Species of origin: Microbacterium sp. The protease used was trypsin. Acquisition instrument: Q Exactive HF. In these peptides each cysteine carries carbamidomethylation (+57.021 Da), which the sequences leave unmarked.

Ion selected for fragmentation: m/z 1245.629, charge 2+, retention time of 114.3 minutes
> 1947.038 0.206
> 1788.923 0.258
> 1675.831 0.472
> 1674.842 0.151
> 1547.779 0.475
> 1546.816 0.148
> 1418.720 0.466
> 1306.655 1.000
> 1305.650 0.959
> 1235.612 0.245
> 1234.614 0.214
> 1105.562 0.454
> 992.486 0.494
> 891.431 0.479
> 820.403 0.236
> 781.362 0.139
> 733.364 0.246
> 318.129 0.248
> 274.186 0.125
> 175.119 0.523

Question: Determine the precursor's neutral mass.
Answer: Evaluating 2 × (m/z − 1.00728) gives 2489.243 Da.

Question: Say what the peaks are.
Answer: y1 +R (175.119), y2 +V (274.186), y6 (733.364), y7 +S (820.403), y8 +A (891.431), y9 +T (992.486), y10 +L (1105.562), y11 +E (1234.614), y12 +A (1305.650), y13 +I (1418.720), y15 +QQ (1674.842), b3 +TTD (318.129), y11+i (1235.612), y12+i (1306.655)

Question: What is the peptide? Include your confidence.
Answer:
* TTDINGTLQQIAELTASGCEIVR (confidence 0.99)